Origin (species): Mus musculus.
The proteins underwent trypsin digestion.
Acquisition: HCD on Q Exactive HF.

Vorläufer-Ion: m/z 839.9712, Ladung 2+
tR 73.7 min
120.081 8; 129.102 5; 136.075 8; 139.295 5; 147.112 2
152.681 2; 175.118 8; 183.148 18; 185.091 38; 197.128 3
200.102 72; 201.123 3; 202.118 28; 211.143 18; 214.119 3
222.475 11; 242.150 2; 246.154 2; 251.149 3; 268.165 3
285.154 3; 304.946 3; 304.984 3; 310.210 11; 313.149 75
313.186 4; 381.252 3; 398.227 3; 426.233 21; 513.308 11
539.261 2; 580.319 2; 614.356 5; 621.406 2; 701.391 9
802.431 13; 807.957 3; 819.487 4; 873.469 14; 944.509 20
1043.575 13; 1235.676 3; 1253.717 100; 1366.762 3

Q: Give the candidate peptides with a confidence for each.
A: [Acetyl]-AAQIPIVAATSTPAVAR (99%)

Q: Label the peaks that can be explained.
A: [(175.118, "y1"), (183.148, "internal-IP-CO"), (185.091, "b2"), (200.102, "internal-AQ"), (211.143, "internal-IP"), (242.150, "internal-QI"), (246.154, "y2"), (268.165, "internal-PAV"), (285.154, "a3"), (310.210, "internal-PIV"), (313.149, "b3"), (313.186, "internal-AQI"), (426.233, "b4"), (513.308, "y5"), (614.356, "y6"), (701.391, "y7"), (802.431, "y8"), (873.469, "y9"), (944.509, "y10"), (1043.575, "y11"), (1253.717, "y13")]

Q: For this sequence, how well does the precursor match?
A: We calculate m/z 839.9780, so the error is -8.0 ppm.

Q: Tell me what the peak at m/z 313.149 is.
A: Identity of m/z 313.149: b3 - the first 3 residues (AAQ), charge 1+.